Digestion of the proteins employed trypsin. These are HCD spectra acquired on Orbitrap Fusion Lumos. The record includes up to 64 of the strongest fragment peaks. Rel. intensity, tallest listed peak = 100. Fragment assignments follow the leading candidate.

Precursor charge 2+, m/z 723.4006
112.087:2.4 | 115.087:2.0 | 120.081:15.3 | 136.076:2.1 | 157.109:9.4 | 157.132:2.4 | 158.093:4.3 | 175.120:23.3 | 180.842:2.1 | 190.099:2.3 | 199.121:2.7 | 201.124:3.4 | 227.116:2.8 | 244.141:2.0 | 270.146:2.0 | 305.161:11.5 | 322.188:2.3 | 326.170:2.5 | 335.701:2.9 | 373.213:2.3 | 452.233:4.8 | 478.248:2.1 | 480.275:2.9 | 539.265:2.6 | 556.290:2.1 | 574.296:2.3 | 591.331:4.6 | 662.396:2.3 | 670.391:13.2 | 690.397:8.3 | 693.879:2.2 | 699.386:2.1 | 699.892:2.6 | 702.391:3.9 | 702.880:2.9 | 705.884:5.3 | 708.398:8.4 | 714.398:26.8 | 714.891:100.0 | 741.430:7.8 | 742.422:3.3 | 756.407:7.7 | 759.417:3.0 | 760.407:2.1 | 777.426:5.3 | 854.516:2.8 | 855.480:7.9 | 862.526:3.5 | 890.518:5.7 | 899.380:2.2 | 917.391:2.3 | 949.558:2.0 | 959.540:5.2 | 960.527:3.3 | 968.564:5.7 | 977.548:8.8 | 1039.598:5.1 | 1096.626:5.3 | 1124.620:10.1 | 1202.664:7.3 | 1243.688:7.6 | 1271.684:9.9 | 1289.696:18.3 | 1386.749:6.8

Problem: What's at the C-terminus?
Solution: Arginine, symbol R.

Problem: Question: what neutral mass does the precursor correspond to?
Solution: 1444.787 Da = 2 × (m/z − 1.00728).

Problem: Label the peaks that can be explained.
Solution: 112.087: imm. R-NH3, 120.081: imm. F, 136.076: imm. Y, 157.109: y(1)-H2O+, 158.093: y(1)-NH3+, 175.120: y(1)+, 201.124: int(SL), 227.116: b(2)-NH3+, 244.141: b(2)+, 305.161: y(2)-NH3+, 322.188: y(2)+, 452.233: y(3)-NH3+, 478.248: b(4)+, 480.275: b(9)-H2O++, 539.265: y(4)-NH3+, 556.290: y(4)+, 574.296: b(5)-NH3+, 591.331: b(5)+, 690.397: b(6)+, 714.398: p-H2O++, 714.891: p-NH3++, 756.407: y(6)+, 759.417: b(7)-H2O+, 760.407: b(7)-NH3+, 777.426: b(7)+, 855.480: y(7)+, 890.518: b(8)+, 949.558: a(9)+, 959.540: b(9)-H2O+, 960.527: b(9)-NH3+, 968.564: y(8)+, 977.548: b(9)+, 1039.598: y(9)+, 1096.626: a(10)+, 1124.620: b(10)+, 1202.664: y(10)+, 1243.688: a(11)+, 1271.684: b(11)+, 1289.696: y(11)+

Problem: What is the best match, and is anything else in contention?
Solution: RSYALVSLSFFR
Probability correct: 99%

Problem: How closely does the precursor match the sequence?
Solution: theoretical_mz=723.3986; error=+2.7 ppm.